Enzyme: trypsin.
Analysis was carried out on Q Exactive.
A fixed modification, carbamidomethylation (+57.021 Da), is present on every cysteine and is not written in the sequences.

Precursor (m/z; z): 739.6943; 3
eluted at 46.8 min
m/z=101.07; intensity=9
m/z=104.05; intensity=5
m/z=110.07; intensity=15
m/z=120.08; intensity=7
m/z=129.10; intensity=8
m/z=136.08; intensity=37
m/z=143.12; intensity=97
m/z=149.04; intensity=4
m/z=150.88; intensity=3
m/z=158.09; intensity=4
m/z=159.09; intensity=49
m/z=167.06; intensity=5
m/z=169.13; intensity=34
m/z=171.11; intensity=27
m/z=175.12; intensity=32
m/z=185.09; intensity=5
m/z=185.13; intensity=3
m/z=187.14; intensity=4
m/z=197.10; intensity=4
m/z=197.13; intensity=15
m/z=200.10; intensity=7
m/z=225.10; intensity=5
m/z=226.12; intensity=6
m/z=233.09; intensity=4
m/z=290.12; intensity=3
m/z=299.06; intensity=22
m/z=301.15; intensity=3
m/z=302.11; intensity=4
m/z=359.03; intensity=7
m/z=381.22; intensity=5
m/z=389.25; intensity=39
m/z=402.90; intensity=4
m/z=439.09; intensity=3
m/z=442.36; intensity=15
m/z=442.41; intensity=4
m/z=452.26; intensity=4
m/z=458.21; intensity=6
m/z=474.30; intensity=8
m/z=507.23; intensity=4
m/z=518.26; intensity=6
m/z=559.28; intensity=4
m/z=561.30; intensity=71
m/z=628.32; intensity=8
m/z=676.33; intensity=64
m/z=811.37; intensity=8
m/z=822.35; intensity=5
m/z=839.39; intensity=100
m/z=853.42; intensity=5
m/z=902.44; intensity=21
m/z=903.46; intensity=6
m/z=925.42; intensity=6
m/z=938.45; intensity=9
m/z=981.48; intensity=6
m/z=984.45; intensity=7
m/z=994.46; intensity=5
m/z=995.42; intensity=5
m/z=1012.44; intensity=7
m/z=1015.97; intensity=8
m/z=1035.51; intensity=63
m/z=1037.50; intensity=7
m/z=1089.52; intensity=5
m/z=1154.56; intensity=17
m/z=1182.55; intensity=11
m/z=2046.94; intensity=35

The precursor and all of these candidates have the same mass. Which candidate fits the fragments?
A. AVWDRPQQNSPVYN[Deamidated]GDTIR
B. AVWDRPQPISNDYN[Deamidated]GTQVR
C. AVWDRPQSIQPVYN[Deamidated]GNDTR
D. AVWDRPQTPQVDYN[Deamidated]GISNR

A fits best.

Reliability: firm
Fragment assignments:
- immonium Q, 101.07
- immonium Y, 136.08
- a2, 143.12
- y1-NH3, 158.09
- immonium W, 159.09
- int. PV-CO, 169.13
- b2, 171.11
- y1, 175.12
- int. SP, 185.09
- int. PV, 197.13
- int. PQ, 226.12
- int. WD, 302.11
- y3, 389.25
- int. WDR, 458.21
- y9^2+, 518.26
- y5, 561.30
- b5, 628.32
- y6, 676.33
- y7-NH3, 822.35
- y7, 839.39
- b7, 853.42
- y8, 938.45
- b8, 981.48
- y9, 1035.51
- a10, 1154.56
- b10, 1182.55
- y17, 2046.94